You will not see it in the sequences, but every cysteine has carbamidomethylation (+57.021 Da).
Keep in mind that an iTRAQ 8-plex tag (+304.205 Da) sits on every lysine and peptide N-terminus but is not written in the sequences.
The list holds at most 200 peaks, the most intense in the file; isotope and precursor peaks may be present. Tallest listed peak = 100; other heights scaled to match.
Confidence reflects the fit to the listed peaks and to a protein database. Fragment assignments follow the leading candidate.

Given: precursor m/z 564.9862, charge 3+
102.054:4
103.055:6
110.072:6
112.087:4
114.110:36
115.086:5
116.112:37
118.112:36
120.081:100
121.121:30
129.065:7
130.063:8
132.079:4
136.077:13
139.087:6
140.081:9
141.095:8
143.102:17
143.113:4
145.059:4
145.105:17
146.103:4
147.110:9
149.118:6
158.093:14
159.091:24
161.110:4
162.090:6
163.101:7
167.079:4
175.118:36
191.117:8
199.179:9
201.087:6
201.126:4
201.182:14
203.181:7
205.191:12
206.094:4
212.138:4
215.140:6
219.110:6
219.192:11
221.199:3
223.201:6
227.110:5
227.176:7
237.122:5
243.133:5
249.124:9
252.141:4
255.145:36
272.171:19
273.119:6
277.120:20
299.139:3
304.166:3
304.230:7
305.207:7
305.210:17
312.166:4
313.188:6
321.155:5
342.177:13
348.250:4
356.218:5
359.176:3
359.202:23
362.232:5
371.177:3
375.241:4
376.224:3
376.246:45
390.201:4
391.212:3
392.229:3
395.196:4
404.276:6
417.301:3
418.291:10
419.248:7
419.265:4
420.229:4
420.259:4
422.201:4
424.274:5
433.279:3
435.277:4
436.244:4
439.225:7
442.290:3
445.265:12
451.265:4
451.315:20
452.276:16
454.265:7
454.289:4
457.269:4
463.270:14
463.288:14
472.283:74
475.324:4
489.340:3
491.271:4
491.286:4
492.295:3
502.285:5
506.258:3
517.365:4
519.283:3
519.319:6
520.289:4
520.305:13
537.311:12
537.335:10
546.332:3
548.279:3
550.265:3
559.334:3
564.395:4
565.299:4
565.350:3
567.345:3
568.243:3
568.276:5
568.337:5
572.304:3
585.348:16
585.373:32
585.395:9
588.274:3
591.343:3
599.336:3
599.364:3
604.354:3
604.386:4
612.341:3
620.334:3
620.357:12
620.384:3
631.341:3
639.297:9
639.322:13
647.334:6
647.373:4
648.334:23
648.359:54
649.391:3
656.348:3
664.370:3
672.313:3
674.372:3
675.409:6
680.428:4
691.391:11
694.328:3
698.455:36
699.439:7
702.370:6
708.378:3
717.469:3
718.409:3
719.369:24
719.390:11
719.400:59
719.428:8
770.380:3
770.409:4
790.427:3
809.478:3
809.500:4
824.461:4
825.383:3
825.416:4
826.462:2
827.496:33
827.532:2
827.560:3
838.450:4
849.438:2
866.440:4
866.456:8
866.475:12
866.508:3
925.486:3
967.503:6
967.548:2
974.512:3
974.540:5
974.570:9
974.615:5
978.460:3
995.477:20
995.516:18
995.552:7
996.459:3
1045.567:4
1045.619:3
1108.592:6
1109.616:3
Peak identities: y1 (175.12); y2 (272.17); y3 (359.20); y4 (472.28); y5 (585.37); y6 (698.46); y7 (827.50); y8 (974.57); y9 (1045.62); b1 (376.25); b2 (463.29); b3 (520.31); b4 (648.36); b5 (719.40); b6 (866.48); b7 (995.52); b8 (1108.59); y1-NH3 (158.09); y2-NH3 (255.15); y3-NH3 (342.18); y5-NH3 (568.34); y7-H2O (809.48); b2-H2O (445.27); b3-H2O (502.29); b4-NH3 (631.34); b5-NH3 (702.37); b6-NH3 (849.44); a1 (348.25); int. LI-CO (199.18); int. EL-CO (215.14); int. LI (227.18); int. EL (243.13); int. FE-CO (249.12); int. SGQ (273.12); int. FE (277.12); int. ELI (356.22); int. FEL (390.20); E immonium (102.05); R-NH3 immonium (112.09); cleaved tag (305.21); reporter (114.11); reporter (116.11); reporter (118.11); reporter (121.12)
Match: ASGQAFELILSPR [99%]
Modifications: only the fixed ones
Share of listed intensity explained: 45%
Backbone bonds with an ion: 12 of 12
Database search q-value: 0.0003
Protein's organism: Felis catus
Measured neutral mass: 1691.937 Da

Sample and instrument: Derived from Felis catus. Sample conditions: time: 7 days post-infection. Digestion enzyme: trypsin. Spectra were acquired on TripleTOF 5600.